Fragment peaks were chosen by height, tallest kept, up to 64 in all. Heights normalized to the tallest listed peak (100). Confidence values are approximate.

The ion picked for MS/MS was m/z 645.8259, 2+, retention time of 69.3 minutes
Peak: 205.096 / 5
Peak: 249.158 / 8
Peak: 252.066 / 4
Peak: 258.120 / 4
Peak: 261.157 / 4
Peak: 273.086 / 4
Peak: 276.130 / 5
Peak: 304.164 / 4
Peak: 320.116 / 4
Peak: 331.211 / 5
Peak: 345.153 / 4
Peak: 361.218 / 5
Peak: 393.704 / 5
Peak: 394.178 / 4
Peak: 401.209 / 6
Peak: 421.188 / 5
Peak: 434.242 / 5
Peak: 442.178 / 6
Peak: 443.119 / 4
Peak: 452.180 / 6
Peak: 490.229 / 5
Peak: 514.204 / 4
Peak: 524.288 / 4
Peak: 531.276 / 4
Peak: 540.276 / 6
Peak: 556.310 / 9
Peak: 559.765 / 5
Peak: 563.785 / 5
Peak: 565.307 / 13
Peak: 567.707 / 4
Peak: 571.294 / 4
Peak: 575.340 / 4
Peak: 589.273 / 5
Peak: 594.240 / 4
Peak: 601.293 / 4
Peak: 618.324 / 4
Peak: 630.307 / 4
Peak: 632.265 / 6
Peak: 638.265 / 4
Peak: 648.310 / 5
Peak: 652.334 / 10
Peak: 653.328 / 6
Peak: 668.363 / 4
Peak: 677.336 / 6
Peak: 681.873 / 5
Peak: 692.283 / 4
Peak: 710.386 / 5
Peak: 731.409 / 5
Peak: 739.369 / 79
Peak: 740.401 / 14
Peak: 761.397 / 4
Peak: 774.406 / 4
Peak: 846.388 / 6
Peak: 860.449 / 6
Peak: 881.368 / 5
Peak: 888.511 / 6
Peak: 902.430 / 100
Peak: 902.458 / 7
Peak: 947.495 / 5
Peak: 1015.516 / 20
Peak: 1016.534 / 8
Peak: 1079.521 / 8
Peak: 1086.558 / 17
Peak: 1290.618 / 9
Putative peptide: GFALYSSFSVGR [0.99]
Mods: none; Molecular formula: C60H87N15O17; Calculated monoisotopic mass: 1289.6404 Da; Error: -2.5 ppm; Backbone bonds with an ion: 7 of 11; Observed mass: 1289.637 Da
Assignments: y3 at 331.211 | y5 at 565.307 | y6 at 652.334 | y7 at 739.369 | y8 at 902.430 | y9 at 1015.516 | y10 at 1086.558 | b2 at 205.096 | b3 at 276.130 | y4-NH3 at 401.209 | b3-H2O at 258.120

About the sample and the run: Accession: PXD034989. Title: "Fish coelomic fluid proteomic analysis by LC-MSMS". The proteins had been digested by trypsin. Acquisition was done on timsTOF Pro.